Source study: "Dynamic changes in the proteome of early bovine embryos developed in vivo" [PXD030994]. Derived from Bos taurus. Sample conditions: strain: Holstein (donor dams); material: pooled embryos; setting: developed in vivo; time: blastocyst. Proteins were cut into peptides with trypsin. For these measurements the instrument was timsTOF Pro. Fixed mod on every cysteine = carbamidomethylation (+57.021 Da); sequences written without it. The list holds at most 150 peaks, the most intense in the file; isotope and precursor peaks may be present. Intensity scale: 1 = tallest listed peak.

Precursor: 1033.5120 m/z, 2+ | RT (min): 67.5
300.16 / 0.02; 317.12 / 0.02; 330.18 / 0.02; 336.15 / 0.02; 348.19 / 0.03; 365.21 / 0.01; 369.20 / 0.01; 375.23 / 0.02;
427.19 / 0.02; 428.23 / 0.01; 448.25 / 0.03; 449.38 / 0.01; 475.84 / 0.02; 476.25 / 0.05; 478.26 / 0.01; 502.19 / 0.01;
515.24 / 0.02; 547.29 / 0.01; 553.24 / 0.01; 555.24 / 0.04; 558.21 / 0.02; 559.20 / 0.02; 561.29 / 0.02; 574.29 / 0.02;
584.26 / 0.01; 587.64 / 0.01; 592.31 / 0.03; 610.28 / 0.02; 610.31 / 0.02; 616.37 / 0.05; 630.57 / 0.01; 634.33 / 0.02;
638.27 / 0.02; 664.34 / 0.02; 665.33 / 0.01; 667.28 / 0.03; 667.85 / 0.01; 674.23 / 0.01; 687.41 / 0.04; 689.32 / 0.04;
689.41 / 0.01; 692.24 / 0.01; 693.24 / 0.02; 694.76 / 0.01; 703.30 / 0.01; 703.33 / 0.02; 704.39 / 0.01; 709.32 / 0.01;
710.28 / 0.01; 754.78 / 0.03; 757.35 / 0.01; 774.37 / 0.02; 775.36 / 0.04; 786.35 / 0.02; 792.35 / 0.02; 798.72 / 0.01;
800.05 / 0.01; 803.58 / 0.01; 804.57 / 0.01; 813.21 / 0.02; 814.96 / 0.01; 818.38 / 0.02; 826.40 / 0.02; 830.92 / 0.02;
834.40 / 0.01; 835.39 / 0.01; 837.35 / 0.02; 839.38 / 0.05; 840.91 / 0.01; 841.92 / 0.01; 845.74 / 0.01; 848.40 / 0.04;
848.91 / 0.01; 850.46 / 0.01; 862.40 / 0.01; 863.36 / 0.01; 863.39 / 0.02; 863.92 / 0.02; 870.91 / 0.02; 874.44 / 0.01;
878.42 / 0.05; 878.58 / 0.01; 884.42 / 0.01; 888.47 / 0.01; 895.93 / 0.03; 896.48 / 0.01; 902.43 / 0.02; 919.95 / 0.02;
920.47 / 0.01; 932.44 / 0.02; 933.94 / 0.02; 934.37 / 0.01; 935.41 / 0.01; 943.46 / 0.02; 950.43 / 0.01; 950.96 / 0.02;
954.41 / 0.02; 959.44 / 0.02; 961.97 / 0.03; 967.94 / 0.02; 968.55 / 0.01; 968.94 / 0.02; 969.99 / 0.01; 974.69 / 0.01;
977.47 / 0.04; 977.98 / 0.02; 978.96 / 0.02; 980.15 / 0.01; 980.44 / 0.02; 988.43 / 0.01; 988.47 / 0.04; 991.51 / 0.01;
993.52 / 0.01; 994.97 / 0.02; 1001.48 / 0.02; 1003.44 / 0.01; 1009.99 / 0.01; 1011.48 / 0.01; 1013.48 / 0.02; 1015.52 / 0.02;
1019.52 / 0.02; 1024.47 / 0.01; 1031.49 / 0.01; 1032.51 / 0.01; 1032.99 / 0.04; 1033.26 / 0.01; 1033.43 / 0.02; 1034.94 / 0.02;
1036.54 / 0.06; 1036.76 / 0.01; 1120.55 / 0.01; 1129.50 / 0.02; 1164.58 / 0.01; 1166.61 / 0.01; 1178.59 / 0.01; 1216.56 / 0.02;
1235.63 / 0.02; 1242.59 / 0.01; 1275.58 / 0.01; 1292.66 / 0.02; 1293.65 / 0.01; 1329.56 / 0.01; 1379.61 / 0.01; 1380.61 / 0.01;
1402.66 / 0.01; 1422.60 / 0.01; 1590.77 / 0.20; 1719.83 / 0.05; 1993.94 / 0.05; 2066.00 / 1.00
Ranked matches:
#1 ISFQPNSGAQGEYAGLASIR 99%
Mods: none | Precursor error: -6.5 ppm | Intensity explained: 45% | Protein match: Glycine cleavage system P protein (GLDC, E1BJQ1) | Protein positions: 611-630 | Observed mass: 2065.009 Da | Order not shown by the fragments: I1-F3, P5-S7, G11-E12, G15-A17, S18-R20
Peak assignments:
375.23,y3+
616.37,y6+
687.41,y7+
850.46,y8+
1036.54,y10+
1164.58,y11+
1235.63,y12+
1292.66,y13+
1590.77,y16+
348.19,b3+
476.25,b4+
774.37,b7+
902.43,b9+
1216.56,b12+
1379.61,b13+
1019.52,y10-NH3+
574.29,y11-NH3++
330.18,b3-H2O+
757.35,b7-NH3+
884.42,b9-H2O+
1013.48,b10-NH3+
448.25,a4+
874.44,a9+
2066.00,prec+
1380.61,b13+ iso1